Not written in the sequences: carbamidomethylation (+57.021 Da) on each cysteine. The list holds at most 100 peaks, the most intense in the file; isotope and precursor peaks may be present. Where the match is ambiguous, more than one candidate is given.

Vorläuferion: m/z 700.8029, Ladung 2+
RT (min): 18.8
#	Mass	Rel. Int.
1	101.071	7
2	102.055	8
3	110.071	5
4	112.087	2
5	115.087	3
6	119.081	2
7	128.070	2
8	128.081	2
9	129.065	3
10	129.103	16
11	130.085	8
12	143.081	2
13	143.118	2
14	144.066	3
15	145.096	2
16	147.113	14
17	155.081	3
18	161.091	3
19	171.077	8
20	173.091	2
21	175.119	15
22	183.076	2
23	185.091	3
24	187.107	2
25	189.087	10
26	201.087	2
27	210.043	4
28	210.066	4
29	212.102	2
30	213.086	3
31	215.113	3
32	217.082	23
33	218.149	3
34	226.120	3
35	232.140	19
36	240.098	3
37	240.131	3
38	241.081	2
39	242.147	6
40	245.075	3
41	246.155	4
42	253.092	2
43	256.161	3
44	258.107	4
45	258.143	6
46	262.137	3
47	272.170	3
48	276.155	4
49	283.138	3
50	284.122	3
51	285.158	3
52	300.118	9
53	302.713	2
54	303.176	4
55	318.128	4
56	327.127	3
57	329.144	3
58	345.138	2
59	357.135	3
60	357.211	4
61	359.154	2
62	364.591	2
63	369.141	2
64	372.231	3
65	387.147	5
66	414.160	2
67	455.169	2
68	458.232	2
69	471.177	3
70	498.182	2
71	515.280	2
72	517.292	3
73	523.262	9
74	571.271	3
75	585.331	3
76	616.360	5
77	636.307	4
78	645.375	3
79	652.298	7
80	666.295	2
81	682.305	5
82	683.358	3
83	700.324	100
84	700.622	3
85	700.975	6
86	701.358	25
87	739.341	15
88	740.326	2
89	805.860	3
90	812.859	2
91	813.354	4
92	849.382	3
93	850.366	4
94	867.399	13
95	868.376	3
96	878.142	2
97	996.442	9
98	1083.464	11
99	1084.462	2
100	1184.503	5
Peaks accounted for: 175.119 -> y1 +R | 303.176 -> y2 +Q | 523.262 -> y4 +GY | 652.298 -> y5 +E | 739.341 -> y6 +S | 867.399 -> y7 +Q | 996.442 -> y8 +E | 1083.464 -> y9 +S | 1184.503 -> y10 +T | 217.082 -> b2 +TD | 318.128 -> b3 +T | 849.382 -> y7-H2O | 850.366 -> y7-NH3 | 300.118 -> b3-H2O | 387.147 -> b4-H2O | 189.087 -> a2 | 327.127 -> int SEQ-H2O | 345.138 -> int SEQ | 101.071 -> Imm-Q | 102.055 -> Imm-E | 112.087 -> Imm-R-NH3 | 1084.462 -> y9 isotope
Sequence: TDTSEQSEGYQR (0.99)
Modifications: none | Calculated monoisotopic mass: 1399.5852 Da | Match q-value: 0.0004 | Protein: Protein CASC3 (casc-3, G5EDE4) | Protein's organism: Caenorhabditis elegans | Precursor neutral mass: 1399.591 Da | Residues the ladder does not order: T1-D2, G9-Y10

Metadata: Species in the dataset: Caenorhabditis elegans and Homo sapiens. Protein cleavage by trypsin. Which instrument and fragmentation? Q Exactive HF and HCD.